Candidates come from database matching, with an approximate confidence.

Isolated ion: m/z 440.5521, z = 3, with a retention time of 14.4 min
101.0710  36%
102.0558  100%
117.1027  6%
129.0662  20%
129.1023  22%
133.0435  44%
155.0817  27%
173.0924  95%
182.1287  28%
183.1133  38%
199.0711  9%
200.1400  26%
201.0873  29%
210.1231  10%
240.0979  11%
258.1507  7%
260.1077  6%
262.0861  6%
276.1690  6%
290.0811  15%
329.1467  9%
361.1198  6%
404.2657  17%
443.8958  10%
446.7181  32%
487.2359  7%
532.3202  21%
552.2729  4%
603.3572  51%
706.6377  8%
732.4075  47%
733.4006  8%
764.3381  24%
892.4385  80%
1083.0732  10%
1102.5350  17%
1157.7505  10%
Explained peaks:
| m/z | ion |
|---|---|
| 101.0710 | imm Q |
| 102.0558 | imm E |
| 129.1023 | y1-H2O |
| 133.0435 | imm C(cam) |
| 173.0924 | a2 |
| 201.0873 | b2 |
| 258.1507 | y4-NH3²⁺ |
| 260.1077 | int VC[Carbamidomethyl] |
| 262.0861 | int C[Carbamidomethyl]E-CO |
| 290.0811 | int C[Carbamidomethyl]E |
| 329.1467 | b3 |
| 361.1198 | int C[Carbamidomethyl]EA |
| 404.2657 | y3 |
| 446.7181 | y7²⁺ |
| 532.3202 | y4 |
| 603.3572 | y5 |
| 732.4075 | y6 |
| 892.4385 | y7 |
| 1102.5350 | y9-NH3 |
Ranking: {"AEQVC[Carbamidomethyl]EAQTRK": "near certain"}
Elemental formula: C52H90N18O20S
Calculated monoisotopic mass: 1318.6299 Da
Error: +3.4 ppm
Share of listed intensity explained: 71%
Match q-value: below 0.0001
From protein: Triosephosphate isomerase (tpiA, A0A0B7GU76)
Observed mass: 1318.634 Da

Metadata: The sample: material: cell pellet. The proteins were cleaved with trypsin. Spectra were acquired on Q Exactive.